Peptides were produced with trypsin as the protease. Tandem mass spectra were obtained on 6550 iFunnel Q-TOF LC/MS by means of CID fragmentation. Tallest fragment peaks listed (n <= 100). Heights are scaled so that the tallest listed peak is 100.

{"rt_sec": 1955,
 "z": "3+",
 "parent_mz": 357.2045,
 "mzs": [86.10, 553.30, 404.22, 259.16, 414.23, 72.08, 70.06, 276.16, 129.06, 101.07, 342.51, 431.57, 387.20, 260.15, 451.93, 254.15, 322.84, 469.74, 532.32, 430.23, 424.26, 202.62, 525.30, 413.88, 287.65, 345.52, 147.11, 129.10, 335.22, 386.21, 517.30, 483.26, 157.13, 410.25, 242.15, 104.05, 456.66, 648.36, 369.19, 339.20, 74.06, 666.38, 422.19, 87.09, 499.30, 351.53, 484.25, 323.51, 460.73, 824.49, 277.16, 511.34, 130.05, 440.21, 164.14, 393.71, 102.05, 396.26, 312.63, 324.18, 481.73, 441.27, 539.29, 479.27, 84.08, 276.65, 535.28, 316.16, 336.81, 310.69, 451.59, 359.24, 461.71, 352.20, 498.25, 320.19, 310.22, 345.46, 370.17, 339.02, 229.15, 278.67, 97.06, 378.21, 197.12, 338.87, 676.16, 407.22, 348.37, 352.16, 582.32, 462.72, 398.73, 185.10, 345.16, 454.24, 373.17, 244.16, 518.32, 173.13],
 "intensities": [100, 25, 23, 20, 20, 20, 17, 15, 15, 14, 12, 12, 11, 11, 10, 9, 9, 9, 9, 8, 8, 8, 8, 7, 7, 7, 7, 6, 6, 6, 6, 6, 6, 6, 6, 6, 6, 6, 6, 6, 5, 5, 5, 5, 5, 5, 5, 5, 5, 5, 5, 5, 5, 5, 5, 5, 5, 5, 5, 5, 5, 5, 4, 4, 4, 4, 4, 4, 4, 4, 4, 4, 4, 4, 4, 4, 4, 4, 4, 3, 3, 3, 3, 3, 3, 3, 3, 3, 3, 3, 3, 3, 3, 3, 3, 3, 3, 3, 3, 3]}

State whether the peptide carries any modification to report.
No reportable modification.

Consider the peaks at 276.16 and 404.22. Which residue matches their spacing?
The two peaks differ by 128.06; this matches glutamine (Q), residue mass 128.06.

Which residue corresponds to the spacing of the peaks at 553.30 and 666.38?
Here the gap is 113.08, a match for leucine or isoleucine (L/I) with its residue mass of 113.08.

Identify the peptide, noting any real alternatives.
IPVGGELQTR (confidence 98%)

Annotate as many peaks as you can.
86.10 immonium L/I; 553.30 b6; 404.22 y3; 259.16 y4 2+; 72.08 immonium V; 70.06 immonium P; 276.16 y2; 101.07 immonium Q; 387.20 y3-NH3; 254.15 internal-PVG; 430.23 y8 2+; 424.26 b5; 202.62 y3 2+; 525.30 a6; 386.21 y3-H2O; 517.30 y4; 648.36 b7-H2O; 666.38 b7; 499.30 y4-H2O; 351.53 prec-NH3 3+; 440.21 internal-PVGGE; 396.26 a5; 535.28 b6-H2O; 310.22 b3

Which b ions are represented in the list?
b3, b5, b6 and b7.

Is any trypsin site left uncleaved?
There are none.